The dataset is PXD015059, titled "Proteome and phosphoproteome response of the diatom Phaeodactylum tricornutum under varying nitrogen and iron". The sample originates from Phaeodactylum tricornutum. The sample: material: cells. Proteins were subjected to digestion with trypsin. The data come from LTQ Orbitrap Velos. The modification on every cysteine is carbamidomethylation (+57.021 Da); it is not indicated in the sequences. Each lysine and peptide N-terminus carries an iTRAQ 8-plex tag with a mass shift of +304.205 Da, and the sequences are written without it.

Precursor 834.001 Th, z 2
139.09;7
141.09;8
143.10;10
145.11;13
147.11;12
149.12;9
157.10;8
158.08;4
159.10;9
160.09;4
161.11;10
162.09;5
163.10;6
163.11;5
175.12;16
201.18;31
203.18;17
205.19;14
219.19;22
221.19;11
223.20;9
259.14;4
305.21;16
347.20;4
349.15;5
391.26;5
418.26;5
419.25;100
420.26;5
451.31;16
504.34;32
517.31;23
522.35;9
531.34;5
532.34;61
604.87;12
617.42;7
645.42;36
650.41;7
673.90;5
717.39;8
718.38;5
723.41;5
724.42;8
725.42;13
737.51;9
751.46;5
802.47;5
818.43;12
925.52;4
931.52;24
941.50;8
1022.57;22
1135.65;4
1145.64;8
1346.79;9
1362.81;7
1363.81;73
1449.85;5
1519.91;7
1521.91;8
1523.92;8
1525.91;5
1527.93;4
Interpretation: NIIPSSTGAAK
Assignment confidence: near certain, 99%
Alternatives: none in contention
Modifications: only the fixed ones | Monoisotopic mass: 1665.9875 Da | Matched intensity: 39% | Bonds covered: 8 of 10 | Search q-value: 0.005 | Termini: one end was not made by the enzyme | Stretches of unproven order: G8-A9
Fragment annotation:
intact tag	305.21
a1	391.26
b1	419.25
y1	451.31
a2	504.34
y2	522.35
b2	532.34
a3	617.42
b3	645.42
y4	650.41
y5	751.46
y7	925.52
y8	1022.57
y9	1135.65
b9	1145.64